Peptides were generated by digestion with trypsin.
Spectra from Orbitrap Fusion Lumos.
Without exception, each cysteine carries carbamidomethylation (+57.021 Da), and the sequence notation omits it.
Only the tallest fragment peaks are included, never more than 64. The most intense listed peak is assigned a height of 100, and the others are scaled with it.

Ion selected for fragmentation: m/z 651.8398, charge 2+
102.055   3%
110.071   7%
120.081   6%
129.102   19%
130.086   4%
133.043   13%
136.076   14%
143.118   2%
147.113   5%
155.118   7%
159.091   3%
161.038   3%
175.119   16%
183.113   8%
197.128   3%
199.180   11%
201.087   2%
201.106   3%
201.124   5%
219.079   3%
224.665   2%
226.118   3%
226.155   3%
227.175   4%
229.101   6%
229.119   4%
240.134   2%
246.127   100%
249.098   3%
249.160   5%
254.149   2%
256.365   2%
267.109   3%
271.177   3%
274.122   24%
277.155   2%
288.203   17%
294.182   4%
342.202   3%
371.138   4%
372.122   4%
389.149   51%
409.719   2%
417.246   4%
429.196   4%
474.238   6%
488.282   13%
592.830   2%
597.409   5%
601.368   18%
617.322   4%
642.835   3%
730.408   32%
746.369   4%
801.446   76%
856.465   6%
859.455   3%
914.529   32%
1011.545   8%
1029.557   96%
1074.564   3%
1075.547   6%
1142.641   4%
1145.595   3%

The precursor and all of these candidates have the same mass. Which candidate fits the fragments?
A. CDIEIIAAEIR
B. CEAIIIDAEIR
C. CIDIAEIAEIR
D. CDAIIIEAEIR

C, peptide CIDIAEIAEIR.

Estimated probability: 99%
Peak assignments:
y1: 175.119
y2: 288.203
y3: 417.246
y4: 488.282
y5: 601.368
y6: 730.408
y7: 801.446
y8: 914.529
y9: 1029.557
y10: 1142.641
b2: 274.122
b3: 389.149
y2-NH3: 271.177
y9-H2O: 1011.545
b3-H2O: 371.138
a1: 133.043
a2: 246.127
precursor-H2O(2+): 642.835
internal-AE: 201.087
internal-ID-CO: 201.124
internal-ID: 229.119
internal-IDI: 342.202
internal-DIAE: 429.196
immonium E: 102.055